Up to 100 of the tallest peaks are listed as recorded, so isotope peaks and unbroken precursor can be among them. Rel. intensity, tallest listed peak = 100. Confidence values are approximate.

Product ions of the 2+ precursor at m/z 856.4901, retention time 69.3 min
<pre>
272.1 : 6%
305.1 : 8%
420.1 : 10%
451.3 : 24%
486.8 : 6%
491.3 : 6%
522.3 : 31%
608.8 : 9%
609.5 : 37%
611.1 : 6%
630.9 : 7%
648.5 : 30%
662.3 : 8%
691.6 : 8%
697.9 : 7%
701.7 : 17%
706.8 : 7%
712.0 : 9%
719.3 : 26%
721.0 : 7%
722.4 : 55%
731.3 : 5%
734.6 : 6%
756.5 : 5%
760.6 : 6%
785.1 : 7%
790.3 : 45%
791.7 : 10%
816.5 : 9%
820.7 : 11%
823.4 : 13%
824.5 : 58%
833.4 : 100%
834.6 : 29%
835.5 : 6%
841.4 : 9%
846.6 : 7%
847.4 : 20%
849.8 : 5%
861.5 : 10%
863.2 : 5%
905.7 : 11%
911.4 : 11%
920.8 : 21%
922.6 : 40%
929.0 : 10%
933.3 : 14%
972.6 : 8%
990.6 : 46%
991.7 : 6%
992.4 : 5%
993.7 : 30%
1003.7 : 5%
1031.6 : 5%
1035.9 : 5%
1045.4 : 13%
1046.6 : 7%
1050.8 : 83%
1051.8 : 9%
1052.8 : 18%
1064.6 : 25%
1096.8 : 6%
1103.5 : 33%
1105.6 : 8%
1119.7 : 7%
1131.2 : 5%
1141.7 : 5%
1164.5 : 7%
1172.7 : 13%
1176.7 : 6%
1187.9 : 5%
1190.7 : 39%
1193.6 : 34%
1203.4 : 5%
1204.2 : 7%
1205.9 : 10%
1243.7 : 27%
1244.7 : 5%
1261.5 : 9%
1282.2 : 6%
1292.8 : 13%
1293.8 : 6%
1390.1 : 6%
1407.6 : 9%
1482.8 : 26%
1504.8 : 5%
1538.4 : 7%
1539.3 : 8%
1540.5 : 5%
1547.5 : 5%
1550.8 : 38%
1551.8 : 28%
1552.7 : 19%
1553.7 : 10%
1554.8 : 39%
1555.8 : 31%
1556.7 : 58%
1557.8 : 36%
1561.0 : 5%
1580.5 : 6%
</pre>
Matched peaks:
- 420.1: b1
- 451.3: y1
- 491.3: a2
- 522.3: y2
- 609.5: y3
- 648.5: b3
- 719.3: b4
- 722.4: y4
- 790.3: b5
- 847.4: precursor-18^2+
- 861.5: b6
- 922.6: y6
- 972.6: b7-18
- 990.6: b7
- 991.7: b7 isotope
- 993.7: y7
- 1064.6: y8
- 1103.5: b8
- 1172.7: b9-18
- 1176.7: y9-17
- 1190.7: b9
- 1193.6: y9
- 1243.7: b10-18
- 1244.7: b10-18 isotope
- 1261.5: b10
- 1292.8: y10
- 1293.8: y10 isotope
Call: [TMTpro]-S[Formyl]VEAAAELSAK[TMTpro] (high)
Modifications: a TMTpro tag on the N-terminus, formylation on S1 and a TMTpro tag on K11 | Calculated mass: 1710.9649 Da | Mass error: +0.4 ppm | Share of listed intensity explained: 38% | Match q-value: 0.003 | Protein match: Parathymosin (Ptms, Q9D0J8) | Protein positions: 5-15 | Order not fixed by the main ion series: none

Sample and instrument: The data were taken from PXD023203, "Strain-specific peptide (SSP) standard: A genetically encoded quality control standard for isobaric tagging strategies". Sample origin: Mus musculus. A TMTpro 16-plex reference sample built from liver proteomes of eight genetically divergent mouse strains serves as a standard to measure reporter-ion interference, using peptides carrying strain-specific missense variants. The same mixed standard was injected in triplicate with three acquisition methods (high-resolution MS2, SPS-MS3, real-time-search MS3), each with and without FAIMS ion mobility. Experimental condition: material: liver; mixed channels: liver from 8 mouse strains (129S1/SvImJ, A/J, C57BL/6J, CAST/EiJ, NOD/ShiLtJ, NZO/HlLtJ, PWK/PhJ, WSB/EiJ). The protease used was trypsin. Acquisition details: instrument Orbitrap Eclipse, fragmentation CID. The fragment scans are low resolution (about ±0.5 m/z).